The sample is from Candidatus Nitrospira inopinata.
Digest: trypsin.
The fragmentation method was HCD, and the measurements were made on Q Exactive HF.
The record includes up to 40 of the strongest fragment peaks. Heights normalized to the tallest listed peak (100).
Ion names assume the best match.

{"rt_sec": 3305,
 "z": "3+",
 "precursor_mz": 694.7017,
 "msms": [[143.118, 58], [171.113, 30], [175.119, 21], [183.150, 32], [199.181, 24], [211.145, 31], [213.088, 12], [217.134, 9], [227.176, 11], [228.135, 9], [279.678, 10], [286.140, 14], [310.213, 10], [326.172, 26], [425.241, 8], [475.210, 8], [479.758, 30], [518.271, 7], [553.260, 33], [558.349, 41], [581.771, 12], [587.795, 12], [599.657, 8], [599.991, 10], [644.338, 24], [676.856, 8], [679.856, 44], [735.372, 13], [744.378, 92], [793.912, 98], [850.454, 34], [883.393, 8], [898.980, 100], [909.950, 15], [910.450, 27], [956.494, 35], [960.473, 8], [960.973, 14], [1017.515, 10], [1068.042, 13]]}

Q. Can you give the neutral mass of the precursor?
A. From (m/z − 1.00728) × 3 we get 2081.083 Da.

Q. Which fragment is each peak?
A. 175.119 -> y(1) | 558.349 -> y(4) | 279.678 -> y(4)^2+ | 479.758 -> y(8)^2+ | 587.795 -> y(10)^2+ | 644.338 -> y(11)^2+ | 679.856 -> y(12)^2+ | 744.378 -> y(13)^2+ | 793.912 -> y(14)^2+ | 850.454 -> y(15)^2+ | 898.980 -> y(16)^2+ | 599.657 -> y(16)^3+ | 956.494 -> y(17)^2+ | 171.113 -> b(2) | 286.140 -> b(3) | 735.372 -> y(13)-H2O^2+ | 143.118 -> a(2) | 183.150 -> int(PL-CO) | 211.145 -> int(PL) | 213.088 -> int(DP) | 310.213 -> int(PLV) | 326.172 -> int(DPL) | 425.241 -> int(VDPL) | 599.991 -> y(16)^3+ M+1

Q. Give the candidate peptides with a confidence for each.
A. AVDPLVEALTDEVGDVRQR
Match probability: 0.99